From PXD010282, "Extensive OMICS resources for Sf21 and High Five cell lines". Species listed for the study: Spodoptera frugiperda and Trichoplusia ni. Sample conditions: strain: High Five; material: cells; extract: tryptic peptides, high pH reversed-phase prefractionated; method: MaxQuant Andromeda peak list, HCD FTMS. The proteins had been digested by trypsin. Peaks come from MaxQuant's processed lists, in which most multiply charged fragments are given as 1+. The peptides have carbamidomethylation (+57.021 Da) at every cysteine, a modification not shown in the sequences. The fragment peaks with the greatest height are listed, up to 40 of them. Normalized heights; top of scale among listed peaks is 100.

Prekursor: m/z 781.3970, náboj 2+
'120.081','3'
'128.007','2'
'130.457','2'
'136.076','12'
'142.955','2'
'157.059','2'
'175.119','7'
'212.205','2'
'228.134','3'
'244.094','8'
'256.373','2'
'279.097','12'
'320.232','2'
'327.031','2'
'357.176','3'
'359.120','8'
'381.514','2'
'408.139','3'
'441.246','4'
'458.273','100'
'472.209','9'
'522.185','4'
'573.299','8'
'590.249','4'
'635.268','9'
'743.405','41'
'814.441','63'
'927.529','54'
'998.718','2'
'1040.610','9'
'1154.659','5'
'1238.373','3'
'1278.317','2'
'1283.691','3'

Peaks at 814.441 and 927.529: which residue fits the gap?
The step is 113.088; leucine or isoleucine (L/I) has residue mass 113.084 and matches it.

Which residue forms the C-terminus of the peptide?
Arginine, i.e. R.

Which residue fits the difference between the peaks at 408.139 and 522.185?
The distance between the peaks is 114.046, which fits the residue mass of asparagine (N), 114.043.

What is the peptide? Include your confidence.
YDENLLAGLDPSVR
Conf.: confident, 99%
Not ruled out: -

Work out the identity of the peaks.
| m/z | ion |
|---|---|
| 175.12 | y1 |
| 458.27 | y4 |
| 573.30 | y5 |
| 743.41 | y7 |
| 814.44 | y8 |
| 927.53 | y9 |
| 1040.61 | y10 |
| 1154.66 | y11 |
| 1283.69 | y12 |
| 279.10 | b2 |
| 408.14 | b3 |
| 522.19 | b4 |
| 635.27 | b5 |
| 441.25 | y4-17 |
| 228.13 | int NL |
| 244.09 | int EN |
| 357.18 | int ENL |
| 359.12 | int DEN |
| 136.08 | immonium Y |

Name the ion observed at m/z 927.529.
The peak at m/z 927.529 belongs to y9, i.e. the last 9 residues (LAGLDPSVR), charge 1+.

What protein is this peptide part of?
DnaJ homolog subfamily C member 10 (LOC113497229, A0A7E5VWJ3, Trichoplusia ni), residues 1341 to 1354.

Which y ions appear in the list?
y1, y4, y5, y7, y8, y9, y10, y11 and y12.

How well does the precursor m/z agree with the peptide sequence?
Calculated m/z 781.3965 implies an error of +0.7 ppm.